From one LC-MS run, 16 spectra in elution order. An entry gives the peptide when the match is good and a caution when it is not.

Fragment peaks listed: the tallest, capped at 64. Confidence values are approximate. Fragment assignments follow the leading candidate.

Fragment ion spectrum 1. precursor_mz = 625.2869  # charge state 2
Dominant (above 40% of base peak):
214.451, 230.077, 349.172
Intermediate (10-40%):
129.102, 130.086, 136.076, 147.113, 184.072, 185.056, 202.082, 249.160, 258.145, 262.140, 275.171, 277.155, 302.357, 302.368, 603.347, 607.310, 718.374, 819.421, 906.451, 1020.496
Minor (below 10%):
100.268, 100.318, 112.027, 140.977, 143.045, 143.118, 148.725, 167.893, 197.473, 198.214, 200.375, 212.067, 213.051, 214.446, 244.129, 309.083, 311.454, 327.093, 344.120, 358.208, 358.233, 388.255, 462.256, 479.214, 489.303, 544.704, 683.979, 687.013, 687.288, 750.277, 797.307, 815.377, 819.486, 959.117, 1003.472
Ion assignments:
147.11 y1
275.17 y2
388.26 y3
489.30 y4
603.35 y5
718.37 y6
819.42 y7
906.45 y8
1020.50 y9
230.08 b2
344.12 b3
129.10 y1-H2O
130.09 y1-NH3
258.15 y2-NH3
1003.47 y9-NH3
212.07 b2-H2O
213.05 b2-NH3
327.09 b3-NH3
202.08 a2
Putative IDs:
#1 NDNSTDNTLQK 99%

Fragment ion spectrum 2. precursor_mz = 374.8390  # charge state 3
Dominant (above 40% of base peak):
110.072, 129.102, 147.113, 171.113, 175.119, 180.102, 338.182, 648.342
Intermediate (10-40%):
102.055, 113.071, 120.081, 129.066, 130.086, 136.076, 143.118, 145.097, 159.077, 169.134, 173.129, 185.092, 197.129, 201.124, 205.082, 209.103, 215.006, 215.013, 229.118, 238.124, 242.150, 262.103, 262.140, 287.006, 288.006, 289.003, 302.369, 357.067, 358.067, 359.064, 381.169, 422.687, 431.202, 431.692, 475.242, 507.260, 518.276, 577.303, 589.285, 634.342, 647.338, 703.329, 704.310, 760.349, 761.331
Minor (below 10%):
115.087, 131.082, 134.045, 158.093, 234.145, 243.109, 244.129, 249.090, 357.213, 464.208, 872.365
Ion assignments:
175.12 y1
338.18 y2
475.24 y3
238.12 y3^2+
589.29 y4
704.31 y5
761.33 y6
381.17 y6^2+
431.69 y7^2+
158.09 y1-NH3
422.69 y7-H2O^2+
197.13 b2-CH4SO
110.07 immonium H
136.08 immonium Y
Putative IDs:
#1 LM(ox)TGN(deam)NHYR 95%

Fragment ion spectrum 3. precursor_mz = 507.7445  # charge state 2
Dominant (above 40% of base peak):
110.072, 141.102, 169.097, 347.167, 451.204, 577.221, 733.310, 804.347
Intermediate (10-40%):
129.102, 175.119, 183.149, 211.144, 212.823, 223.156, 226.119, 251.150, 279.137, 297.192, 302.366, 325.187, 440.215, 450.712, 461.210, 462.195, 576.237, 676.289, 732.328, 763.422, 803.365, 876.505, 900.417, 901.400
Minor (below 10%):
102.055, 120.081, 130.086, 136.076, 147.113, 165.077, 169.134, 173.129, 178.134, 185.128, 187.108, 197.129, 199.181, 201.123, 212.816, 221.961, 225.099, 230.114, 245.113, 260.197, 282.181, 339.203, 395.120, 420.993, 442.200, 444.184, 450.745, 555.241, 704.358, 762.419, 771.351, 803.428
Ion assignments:
175.12 y1
347.17 y3
462.20 y4
577.22 y5
676.29 y6
733.31 y7
804.35 y8
901.40 y9
451.20 y9^2+
211.14 b2
282.18 b3
339.20 b4
444.18 y4-H2O
442.20 y9-H2O^2+
183.15 a2
141.10 int(PA-CO)
169.10 int(PA)
226.12 int(PAG)
325.19 int(PAGV)
440.22 int(PAGVD)
555.24 int(PAGVDN(deam))
Putative IDs:
#1 IPAGVDN(deam)GDR 90%

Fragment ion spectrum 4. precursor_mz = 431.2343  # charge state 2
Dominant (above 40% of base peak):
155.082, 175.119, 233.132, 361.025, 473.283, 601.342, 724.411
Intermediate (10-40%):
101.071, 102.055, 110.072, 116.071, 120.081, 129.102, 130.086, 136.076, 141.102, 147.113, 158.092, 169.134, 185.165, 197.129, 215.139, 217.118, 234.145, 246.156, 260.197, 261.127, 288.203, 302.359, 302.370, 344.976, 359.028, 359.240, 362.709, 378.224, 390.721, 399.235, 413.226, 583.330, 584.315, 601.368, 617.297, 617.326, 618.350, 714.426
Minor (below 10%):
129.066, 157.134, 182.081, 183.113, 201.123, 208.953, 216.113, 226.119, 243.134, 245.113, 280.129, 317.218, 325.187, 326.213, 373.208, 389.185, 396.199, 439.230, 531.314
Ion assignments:
175.12 y1
246.16 y2
359.24 y3
473.28 y4
601.34 y5
714.43 y6
261.13 b2
389.19 b3
158.09 y1-NH3
584.32 y5-NH3
197.13 b2-CH4SO
325.19 b3-CH4SO
439.23 b4-CH4SO
233.13 a2
399.24 p-CH4SO^2+
101.07 immonium Q
Putative IDs:
#1 M(ox)LQNIAR 99%

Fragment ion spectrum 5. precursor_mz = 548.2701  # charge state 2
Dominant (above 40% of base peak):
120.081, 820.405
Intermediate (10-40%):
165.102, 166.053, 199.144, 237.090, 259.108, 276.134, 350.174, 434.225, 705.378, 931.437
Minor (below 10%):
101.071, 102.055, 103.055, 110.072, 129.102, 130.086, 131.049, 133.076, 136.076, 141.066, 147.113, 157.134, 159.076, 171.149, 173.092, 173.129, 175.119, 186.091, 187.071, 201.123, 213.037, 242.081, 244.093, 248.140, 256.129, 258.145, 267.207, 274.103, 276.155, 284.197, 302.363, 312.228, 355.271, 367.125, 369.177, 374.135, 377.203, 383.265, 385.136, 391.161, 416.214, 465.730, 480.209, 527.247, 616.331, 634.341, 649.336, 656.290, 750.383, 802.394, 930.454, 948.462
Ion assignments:
147.11 y1
276.16 y2
377.20 y3
434.23 y4
634.34 y6
705.38 y7
820.41 y8
948.46 y9
276.13 b2
391.16 b3
129.10 y1-H2O
130.09 y1-NH3
258.15 y2-H2O
416.21 y4-H2O
616.33 y6-H2O
802.39 y8-H2O
930.45 y9-H2O
931.44 y9-NH3
465.73 y9-H2O^2+
259.11 b2-NH3
374.14 b3-NH3
248.14 a2
141.07 int(AS-H2O)
159.08 int(AS)
173.13 int(SL-CO)
187.07 int(DA)
201.12 int(SL)
244.09 int(QD)
274.10 int(DAS)
101.07 immonium Q
102.06 immonium E
120.08 immonium F
Putative IDs:
#1 FQDASLGTEK 99%

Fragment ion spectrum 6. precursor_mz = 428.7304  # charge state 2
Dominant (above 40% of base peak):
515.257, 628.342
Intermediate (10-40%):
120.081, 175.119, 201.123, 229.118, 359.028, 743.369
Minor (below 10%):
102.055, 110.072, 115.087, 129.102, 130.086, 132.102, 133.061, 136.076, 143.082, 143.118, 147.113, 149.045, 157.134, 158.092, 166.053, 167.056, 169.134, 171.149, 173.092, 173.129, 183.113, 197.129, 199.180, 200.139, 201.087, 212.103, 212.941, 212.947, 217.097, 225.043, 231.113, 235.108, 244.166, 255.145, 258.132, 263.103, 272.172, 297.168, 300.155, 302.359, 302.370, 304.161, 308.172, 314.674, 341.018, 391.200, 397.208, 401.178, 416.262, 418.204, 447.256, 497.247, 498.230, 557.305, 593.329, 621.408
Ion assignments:
175.12 y1
304.16 y2
418.20 y3
515.26 y4
258.13 y4^2+
628.34 y5
314.67 y5^2+
743.37 y6
229.12 b2
158.09 y1-NH3
401.18 y3-NH3
497.25 y4-H2O
498.23 y4-NH3
201.12 a2
212.10 int(PN)
102.06 immonium E
Putative IDs:
#1 IDIPNER 99%

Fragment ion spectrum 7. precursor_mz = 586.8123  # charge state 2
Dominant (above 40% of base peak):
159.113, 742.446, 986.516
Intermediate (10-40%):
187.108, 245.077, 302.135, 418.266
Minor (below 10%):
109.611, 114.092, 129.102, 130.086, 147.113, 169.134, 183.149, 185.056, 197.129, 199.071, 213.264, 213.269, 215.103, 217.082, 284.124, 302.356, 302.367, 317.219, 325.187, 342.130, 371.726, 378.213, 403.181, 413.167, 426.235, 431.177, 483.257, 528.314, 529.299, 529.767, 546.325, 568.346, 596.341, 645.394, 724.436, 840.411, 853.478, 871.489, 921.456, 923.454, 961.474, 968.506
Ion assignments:
147.11 y1
317.22 y3
418.27 y4
546.33 y5
645.39 y6
742.45 y7
371.73 y7^2+
871.49 y8
986.52 y9
187.11 b2
302.14 b3
431.18 b4
129.10 y1-H2O
130.09 y1-NH3
528.31 y5-H2O
529.30 y5-NH3
724.44 y7-H2O
853.48 y8-H2O
968.51 y9-H2O
284.12 b3-H2O
413.17 b4-H2O
159.11 a2
403.18 a4
169.13 int(PV-CO)
197.13 int(PV)
215.10 int(VD)
217.08 int(DQ(deam)-CO)
245.08 int(DQ(deam))
325.19 int(PVQ)
342.13 int(DQ(deam)P)
426.24 int(PVQT)
483.26 int(PVQTG)
596.34 int(PVQTGL)
Putative IDs:
#1 SVDQ(deam)PVQTGLK 99%

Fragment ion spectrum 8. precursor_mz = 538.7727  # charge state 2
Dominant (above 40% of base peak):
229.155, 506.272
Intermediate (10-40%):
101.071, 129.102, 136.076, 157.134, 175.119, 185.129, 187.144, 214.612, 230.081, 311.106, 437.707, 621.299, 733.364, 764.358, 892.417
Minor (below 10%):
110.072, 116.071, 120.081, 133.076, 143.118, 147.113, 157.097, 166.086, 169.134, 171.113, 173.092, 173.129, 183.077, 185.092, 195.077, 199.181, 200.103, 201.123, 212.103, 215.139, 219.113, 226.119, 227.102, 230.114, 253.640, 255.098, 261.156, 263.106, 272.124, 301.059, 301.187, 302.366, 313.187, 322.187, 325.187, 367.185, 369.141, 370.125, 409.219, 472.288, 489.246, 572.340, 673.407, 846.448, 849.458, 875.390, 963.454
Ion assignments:
175.12 y1
322.19 y2
409.22 y3
506.27 y4
253.64 y4^2+
621.30 y5
764.36 y6
892.42 y7
963.45 y8
185.13 b2
313.19 b3
489.25 y4-NH3
875.39 y7-NH3
437.71 y7-H2O^2+
157.13 a2
157.10 int(PS-CO)
185.09 int(PS)
200.10 int(AQ)
272.12 int(QE(me))
101.07 immonium Q
120.08 immonium F
Putative IDs:
#1 LAQE(me)DPSFR 90%

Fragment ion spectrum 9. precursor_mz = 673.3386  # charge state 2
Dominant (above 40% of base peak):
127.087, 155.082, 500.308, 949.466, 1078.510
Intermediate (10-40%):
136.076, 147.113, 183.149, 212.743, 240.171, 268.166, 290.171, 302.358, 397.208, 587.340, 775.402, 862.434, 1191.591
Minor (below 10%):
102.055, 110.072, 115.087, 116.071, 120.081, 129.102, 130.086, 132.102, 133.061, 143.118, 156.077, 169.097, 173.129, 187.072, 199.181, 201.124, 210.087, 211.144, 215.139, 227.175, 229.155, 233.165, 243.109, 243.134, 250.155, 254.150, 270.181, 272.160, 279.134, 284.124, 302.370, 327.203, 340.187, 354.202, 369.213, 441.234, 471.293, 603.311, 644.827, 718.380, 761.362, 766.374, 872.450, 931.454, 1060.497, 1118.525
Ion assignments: no assignments
Putative IDs: not identified

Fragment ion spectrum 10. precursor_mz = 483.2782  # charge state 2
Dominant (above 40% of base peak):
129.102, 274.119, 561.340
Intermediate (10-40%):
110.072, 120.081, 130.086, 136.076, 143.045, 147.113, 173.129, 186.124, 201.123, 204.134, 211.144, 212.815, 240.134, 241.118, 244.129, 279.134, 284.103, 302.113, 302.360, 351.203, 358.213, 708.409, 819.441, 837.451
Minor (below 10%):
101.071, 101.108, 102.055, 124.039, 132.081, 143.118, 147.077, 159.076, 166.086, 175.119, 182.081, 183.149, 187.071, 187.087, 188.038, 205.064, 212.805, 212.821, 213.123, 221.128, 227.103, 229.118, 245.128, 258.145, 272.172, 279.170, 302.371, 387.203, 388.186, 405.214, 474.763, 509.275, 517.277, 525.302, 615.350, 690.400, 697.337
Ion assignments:
147.11 y1
204.13 y2
351.20 y3
561.34 y5
708.41 y6
837.45 y7
258.15 b2
405.21 b3
615.35 b5
819.44 b7
129.10 y1-H2O
130.09 y1-NH3
186.12 y2-H2O
240.13 b2-H2O
241.12 b2-NH3
387.20 b3-H2O
388.19 b3-NH3
101.11 a1
474.76 p-NH3^2+
358.21 int(FPI)
102.06 immonium E
120.08 immonium F
Putative IDs:
#1 KEFPIFGK 99%

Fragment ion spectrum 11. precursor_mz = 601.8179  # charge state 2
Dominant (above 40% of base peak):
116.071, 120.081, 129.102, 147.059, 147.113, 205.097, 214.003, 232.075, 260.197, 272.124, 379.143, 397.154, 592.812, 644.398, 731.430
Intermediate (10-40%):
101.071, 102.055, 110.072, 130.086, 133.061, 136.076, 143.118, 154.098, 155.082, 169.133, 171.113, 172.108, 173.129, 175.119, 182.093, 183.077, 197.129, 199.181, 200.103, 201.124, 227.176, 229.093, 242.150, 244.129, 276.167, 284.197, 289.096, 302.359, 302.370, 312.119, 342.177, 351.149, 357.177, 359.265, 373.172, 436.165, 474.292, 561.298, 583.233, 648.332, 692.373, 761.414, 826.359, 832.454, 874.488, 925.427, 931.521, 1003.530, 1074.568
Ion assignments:
147.11 y1
260.20 y2
359.27 y3
474.29 y4
644.40 y6
731.43 y7
874.49 y8
1003.53 y9
1074.57 y10
200.10 b2
129.10 y1-H2O
130.09 y1-NH3
182.09 b2-H2O
183.08 b2-NH3
312.12 b3-NH3
826.36 b8-H2O
925.43 b9-H2O
101.07 a1
172.11 a2
592.81 p-H2O^2+
373.17 int(SGLD)
102.06 immonium E
Putative IDs:
#1 QAEE(me)SGLDVLK 90%

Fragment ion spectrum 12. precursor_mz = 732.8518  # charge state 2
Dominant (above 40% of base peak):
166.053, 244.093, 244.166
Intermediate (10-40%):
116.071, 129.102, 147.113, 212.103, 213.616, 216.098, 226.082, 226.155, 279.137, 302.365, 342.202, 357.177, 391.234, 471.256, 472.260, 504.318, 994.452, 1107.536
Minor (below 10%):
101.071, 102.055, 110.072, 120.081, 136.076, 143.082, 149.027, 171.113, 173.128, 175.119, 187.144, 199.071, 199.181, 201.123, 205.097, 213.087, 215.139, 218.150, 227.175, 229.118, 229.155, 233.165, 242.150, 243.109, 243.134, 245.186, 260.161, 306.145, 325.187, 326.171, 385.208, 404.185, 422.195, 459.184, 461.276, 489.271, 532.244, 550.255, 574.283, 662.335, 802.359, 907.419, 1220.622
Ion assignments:
147.11 y1
218.15 y2
662.34 y6
907.42 y8
994.45 y9
1107.54 y10
1220.62 y11
244.09 b2
357.18 b3
129.10 y1-H2O
201.12 y2-NH3
226.08 b2-H2O
216.10 a2
102.06 immonium E
Putative IDs:
#1 NELLSNMTDEVAK isolated at M+1 90%

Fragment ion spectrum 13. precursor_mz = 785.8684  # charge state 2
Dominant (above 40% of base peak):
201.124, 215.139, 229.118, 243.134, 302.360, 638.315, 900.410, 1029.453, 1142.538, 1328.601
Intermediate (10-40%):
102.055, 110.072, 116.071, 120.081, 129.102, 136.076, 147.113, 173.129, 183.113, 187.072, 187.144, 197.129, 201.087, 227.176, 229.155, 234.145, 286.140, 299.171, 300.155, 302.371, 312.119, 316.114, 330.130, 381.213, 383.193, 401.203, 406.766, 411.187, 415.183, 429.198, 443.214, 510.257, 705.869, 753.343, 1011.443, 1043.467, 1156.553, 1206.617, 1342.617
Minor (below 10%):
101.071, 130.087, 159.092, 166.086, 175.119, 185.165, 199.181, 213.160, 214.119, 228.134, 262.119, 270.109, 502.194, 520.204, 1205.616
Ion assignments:
147.11 y1
234.15 y2
381.21 y3
510.26 y4
638.32 y6
753.34 y7
900.41 y8
1029.45 y9
1142.54 y10
1328.60 y12
243.13 b2
300.16 b3
429.20 b4
129.10 y1-H2O
130.09 y1-NH3
1011.44 y9-H2O
411.19 b4-H2O
1043.47 b10-H2O
215.14 a2
401.20 a4
187.07 int(GE)
201.09 int(E(me)G)
312.12 int(E(me)GE-H2O)
330.13 int(E(me)GE)
443.21 int(E(me)GEI)
102.06 immonium E
120.08 immonium F
Putative IDs:
#1 VE(me)GEIEFDGAEFSK 70%
#2 VEGE(me)IEFDGAEFSK 15%

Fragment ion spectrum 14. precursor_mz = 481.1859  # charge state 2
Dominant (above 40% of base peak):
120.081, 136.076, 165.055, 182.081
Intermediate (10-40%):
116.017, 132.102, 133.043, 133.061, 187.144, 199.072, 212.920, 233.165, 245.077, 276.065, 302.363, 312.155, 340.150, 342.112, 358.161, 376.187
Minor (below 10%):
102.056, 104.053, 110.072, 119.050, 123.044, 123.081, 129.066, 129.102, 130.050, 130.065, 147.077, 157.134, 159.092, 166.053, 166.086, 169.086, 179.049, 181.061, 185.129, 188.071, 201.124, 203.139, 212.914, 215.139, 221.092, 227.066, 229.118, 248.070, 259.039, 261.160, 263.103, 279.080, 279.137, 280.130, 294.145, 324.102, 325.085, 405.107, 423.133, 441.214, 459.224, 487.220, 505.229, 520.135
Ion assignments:
182.08 y1
342.11 y2
245.08 b2
358.16 b3
505.23 b4
324.10 y2-H2O
227.07 b2-H2O
340.15 b3-H2O
487.22 b4-H2O
102.06 a1
201.12 int(DL-CO)
229.12 int(DL)
233.17 int(LF-CO)
248.07 int(DC(cam)-CO)
261.16 int(LF)
263.10 int(FD)
276.07 int(DC(cam))
376.19 int(DLF)
423.13 int(FDC(cam))
120.08 immonium F
133.04 immonium C(cam)
136.08 immonium Y
Putative IDs:
#1 EDLFDC(cam)Y 98%

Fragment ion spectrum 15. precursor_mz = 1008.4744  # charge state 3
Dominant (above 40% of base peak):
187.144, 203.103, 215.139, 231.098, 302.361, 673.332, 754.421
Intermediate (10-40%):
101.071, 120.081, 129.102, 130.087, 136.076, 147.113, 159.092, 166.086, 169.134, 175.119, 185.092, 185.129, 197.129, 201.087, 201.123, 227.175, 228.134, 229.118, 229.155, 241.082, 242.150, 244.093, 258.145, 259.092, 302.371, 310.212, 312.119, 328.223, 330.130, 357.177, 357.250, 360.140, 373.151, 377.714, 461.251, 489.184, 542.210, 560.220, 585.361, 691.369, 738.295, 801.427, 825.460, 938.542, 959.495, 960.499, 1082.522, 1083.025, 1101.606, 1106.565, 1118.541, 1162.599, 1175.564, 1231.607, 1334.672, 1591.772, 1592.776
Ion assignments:
147.11 y1
461.25 y3
673.33 y5
801.43 y6
959.50 y8
1106.57 y9
1334.67 y11
1591.77 y13
1082.52 y18^2+
1175.56 y20^2+
231.10 b2
360.14 b3
489.18 b4
560.22 b5
129.10 y1-H2O
130.09 y1-NH3
258.15 y2-NH3
542.21 b5-H2O
203.10 a2
244.09 int(N(deam)AG)
312.12 int(EEA-H2O)
330.13 int(EEA)
357.18 int(QDI)
101.07 immonium Q
120.08 immonium F
159.09 immonium W
960.50 y8 isotope
1083.03 y18^2+ isotope
1592.78 y13 isotope
Putative IDs:
#1 TEEEALN(deam)AGDTWLEQDIFTGKPDWQK isolated at M+1 60%
#2 TEEEALNAGDTWLEQ(deam)DIFTGKPDWQK isolated at M+1 15%
#3 TEEEALNAGDTWLEQDIFTGKPDWQK isolated at M+2 15%

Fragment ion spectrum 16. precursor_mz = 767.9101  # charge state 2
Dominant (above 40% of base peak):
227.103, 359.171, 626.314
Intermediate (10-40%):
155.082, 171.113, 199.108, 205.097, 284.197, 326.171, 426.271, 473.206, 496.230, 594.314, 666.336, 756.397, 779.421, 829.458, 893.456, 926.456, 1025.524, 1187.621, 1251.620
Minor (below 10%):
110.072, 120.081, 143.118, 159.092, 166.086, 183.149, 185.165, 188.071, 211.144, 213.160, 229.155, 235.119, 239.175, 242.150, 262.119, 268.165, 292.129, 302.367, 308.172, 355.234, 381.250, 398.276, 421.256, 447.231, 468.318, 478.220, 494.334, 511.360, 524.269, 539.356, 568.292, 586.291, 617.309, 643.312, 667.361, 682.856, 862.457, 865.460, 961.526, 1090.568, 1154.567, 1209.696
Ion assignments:
205.10 y1
262.12 y2
359.17 y3
496.23 y4
666.34 y6
779.42 y7
926.46 y8
1025.52 y9
1154.57 y10
1251.62 y11
626.31 y11^2+
682.86 y12^2+
171.11 b2
284.20 b3
381.25 b4
756.40 b7
478.22 y4-H2O
862.46 y8-CH4SO
961.53 y9-CH4SO
1090.57 y10-CH4SO
1187.62 y11-CH4SO
594.31 y11-CH4SO^2+
617.31 y11-H2O^2+
1209.70 b12-CH4SO
143.12 a2
155.08 int(PG)
183.15 int(LP-CO)
199.11 int(PE-CO)
211.14 int(LP)
227.10 int(PE)
235.12 int(HP)
268.17 int(GLP)
308.17 int(GIH)
326.17 int(PEV)
421.26 int(LGIH)
473.21 int(PEVM(ox))
586.29 int(PEVM(ox)L)
643.31 int(PEVM(ox)LG)
110.07 immonium H
159.09 immonium W
Putative IDs:
#1 IGLPEVM(ox)LGIHPGW 99%

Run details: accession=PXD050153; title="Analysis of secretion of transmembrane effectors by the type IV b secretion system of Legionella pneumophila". Taxonomy: Legionella pneumophila. Digested with trypsin. Acquisition: HCD on Q Exactive.